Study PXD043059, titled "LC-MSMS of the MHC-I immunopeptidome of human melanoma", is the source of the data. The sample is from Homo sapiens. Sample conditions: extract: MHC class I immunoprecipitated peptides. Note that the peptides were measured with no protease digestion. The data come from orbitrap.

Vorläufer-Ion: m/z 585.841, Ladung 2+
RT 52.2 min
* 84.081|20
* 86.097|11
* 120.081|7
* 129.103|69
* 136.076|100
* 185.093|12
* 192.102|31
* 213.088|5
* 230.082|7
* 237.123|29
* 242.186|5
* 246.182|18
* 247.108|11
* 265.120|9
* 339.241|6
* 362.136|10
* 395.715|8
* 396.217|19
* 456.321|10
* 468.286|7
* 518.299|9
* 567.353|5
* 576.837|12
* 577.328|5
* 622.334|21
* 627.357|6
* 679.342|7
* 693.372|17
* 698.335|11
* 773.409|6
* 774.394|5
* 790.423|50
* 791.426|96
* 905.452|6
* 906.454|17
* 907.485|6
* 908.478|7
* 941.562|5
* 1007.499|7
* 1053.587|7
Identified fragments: imm(K-NH3) at 84.081, y2 at 246.182, precursor-H2O^2 at 576.837, b6-NH3 at 698.335, imm(L/I) at 86.097, y4 at 456.321, b9-H2O^2 at 518.299, b9 at 1053.587, b8-NH3 at 908.478, b8-H2O at 907.485, precursor-NH3^2 at 577.328, b2-NH3 at 213.088, y8 at 941.562, y5-H2O at 567.353
Plausible peptides:
1. QTDLKEPLKV (90%)
Calculated monoisotopic mass: 1169.6656 Da | Explained intensity: 19% | Bonds covered: 4 of 9 | Protein match: Glia-derived nexin (SERPINE2, P07093) | Species: Homo sapiens
Probably mixed in: YTDPAGLRNY/2 at m/z 585.29, with b2 at 265.120, y5 at 622.334, y6 at 693.372, y7 at 790.423, y8 at 905.452